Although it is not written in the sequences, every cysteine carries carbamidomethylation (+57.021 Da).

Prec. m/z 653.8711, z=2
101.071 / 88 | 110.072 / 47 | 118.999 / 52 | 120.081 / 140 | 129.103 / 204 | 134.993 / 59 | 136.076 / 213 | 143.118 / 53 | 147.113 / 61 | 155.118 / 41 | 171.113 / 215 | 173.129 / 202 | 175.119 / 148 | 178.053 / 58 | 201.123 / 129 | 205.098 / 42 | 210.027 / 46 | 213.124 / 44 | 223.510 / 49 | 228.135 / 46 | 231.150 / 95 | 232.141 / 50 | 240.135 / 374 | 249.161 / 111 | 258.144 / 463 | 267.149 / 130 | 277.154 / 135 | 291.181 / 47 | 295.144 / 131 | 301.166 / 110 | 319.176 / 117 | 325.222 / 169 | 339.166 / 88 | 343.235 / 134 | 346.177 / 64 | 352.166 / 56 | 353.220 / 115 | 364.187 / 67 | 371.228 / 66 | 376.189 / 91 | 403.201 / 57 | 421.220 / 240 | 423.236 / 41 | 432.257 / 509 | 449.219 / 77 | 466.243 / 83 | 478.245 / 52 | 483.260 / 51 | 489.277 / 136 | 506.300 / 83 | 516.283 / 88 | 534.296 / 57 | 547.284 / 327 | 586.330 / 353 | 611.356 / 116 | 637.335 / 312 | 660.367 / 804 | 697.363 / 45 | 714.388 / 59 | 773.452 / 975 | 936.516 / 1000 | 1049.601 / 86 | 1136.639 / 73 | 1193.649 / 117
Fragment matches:
136.076: imm Y
143.118: a2
171.113: b2
173.129: int. SL-28
175.119: y1
201.123: int. SL
232.141: y2
240.135: b3-18
249.161: int. LY-28
258.144: b3
277.154: int. LY
343.235: a4
346.177: int. SLY-18
353.220: b4-18
364.187: int. SLY
371.228: b4
432.257: y4
506.300: a5
516.283: b5-18
534.296: b5
547.284: y5
660.367: y6
773.452: y7
936.516: y8
1049.601: y9
1136.639: y10
1193.649: y11
Sequence: LGSLYIIDSIGR (high, 99%)
PTMs: none | Formula: C59H99N15O18 | Monoisotopic mass: 1305.7293 Da | Mass error: -1.2 ppm

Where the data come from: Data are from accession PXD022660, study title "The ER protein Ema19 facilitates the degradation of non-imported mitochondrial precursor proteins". The study's record names Chlamydomonas reinhardtii and Saccharomyces cerevisiae. Recorded for this sample: material: cell lysate; medium: full medium with 2% glucose; extract: GFP-Trap co-immunoprecipitation, on-bead tryptic digest. The proteins had been digested by trypsin. MS/MS acquired on Q Exactive HF. Note that fragments of known charge are reported as if singly charged.